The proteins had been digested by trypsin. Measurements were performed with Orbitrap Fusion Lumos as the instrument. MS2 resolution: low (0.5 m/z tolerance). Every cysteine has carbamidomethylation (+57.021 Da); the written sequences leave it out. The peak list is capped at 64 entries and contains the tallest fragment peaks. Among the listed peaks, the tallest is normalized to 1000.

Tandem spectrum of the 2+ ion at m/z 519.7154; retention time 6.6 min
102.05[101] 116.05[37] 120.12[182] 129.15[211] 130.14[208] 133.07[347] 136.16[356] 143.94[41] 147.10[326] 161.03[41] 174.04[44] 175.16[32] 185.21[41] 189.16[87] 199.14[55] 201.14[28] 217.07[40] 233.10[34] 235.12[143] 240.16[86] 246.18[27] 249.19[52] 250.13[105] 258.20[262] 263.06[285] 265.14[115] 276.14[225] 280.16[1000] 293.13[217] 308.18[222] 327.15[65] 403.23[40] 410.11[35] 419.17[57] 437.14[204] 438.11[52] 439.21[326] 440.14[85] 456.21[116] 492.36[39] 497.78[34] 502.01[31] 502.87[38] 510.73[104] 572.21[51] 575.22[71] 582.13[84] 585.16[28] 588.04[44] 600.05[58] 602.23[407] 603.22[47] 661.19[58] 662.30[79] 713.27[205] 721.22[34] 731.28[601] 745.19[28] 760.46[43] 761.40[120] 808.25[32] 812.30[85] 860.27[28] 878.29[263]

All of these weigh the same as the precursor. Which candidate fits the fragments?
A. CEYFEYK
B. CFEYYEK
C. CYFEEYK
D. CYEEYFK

The peptide is CFEYYEK (B).

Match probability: 99%
Ion assignments: a2 at 280.16 | y5 at 731.28 | y4 at 602.23 | immonium Y at 136.16 | a1 at 133.07 | y1 at 147.10 | y3 at 439.21 | y6 at 878.29 | y2-H2O at 258.20 | y2 at 276.14 | b2 at 308.18 | y1-H2O at 129.15 | y5-H2O at 713.27 | b3 at 437.14 | immonium F at 120.12 | precursor-H2O++ at 510.73 | y3 M+1 at 440.14 | b4-H2O at 582.13 | b3-H2O at 419.17 | b3 M+1 at 438.11 | a4 at 572.21 | y4 M+1 at 603.22 | y4-NH3 at 585.16 | b5-H2O at 745.19